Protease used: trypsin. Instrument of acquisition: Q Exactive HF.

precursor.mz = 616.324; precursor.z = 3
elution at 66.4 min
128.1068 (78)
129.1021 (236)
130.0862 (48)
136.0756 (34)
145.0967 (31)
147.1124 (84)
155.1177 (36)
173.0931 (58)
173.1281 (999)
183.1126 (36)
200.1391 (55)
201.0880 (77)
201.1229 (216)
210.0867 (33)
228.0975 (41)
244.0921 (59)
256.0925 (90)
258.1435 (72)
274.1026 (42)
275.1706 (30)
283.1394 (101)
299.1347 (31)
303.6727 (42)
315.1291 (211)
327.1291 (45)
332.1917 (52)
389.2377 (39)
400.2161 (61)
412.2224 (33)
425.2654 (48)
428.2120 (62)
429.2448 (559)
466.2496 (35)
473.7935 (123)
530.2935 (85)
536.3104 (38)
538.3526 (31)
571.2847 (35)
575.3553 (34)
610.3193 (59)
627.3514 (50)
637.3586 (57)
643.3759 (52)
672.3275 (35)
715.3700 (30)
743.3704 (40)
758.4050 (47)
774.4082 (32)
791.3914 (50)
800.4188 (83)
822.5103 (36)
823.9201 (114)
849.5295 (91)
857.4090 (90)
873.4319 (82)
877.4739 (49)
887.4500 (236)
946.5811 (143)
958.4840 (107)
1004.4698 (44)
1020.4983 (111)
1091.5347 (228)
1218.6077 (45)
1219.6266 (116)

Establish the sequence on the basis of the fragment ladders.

In neutral form, the 3+ precursor at m/z 616.324 has a mass of 1845.950 Da.

From a start of water plus a proton (19.018), the y ions read from the C-terminal end:
y1 147.1124: +128.0946 = K
y2 275.1706: +128.0582 = Q
y3 332.1917: +57.0211 = G
y4 429.2448: +97.0531 = P
y5 530.2935: +101.0487 = T
y6 643.3759: +113.0824 = L/I
y7 758.4050: +115.0291 = D
y8 873.4319: +115.0269 = D
y9 1020.4983: +147.0664 = F
y10 1091.5347: +71.0364 = A
y11 1219.6266: +128.0919 = K
Beyond the last y ion, up to the whole peptide (MH+): 627.33 = a stretch that the mass alone does not identify

Putting the steps together: <gap 627.33>KAFDDLTPGQK. This is not a full sequence. L = Leu or Ile.

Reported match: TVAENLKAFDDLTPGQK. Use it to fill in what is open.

- TVAENL: calculated 627.323, observed 627.33
The whole peptide comes to 1845.947 Da, against 1845.950 measured.

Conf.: 0.99
Annotation:
129.1021 y1-H2O+
130.0862 y1-NH3+
147.1124 y1+
173.0931 int(AE-CO)
173.1281 a2+
183.1126 b2-H2O+
200.1391 int(KA)
201.0880 int(AE)
201.1229 b2+
244.0921 int(EN)
258.1435 y2-NH3+
275.1706 y2+
283.1394 int(PGQ)
315.1291 int(AEN)
332.1917 y3+
412.2224 y4-NH3+
428.2120 y8-H2O++
429.2448 y4+
530.2935 y5+
610.3193 y11++
643.3759 y6+
715.3700 y13-NH3++
758.4050 y7+
823.9201 y15++
873.4319 y8+
1020.4983 y9+
1091.5347 y10+
1219.6266 y11+
Apparently also in the isolation window: RGELDTANISNTPALFK [z=3] - b5+ 571.2847, y5+ 575.3553, b6+ 672.3275, b7+ 743.3704, b8+ 857.4090, y8+ 877.4739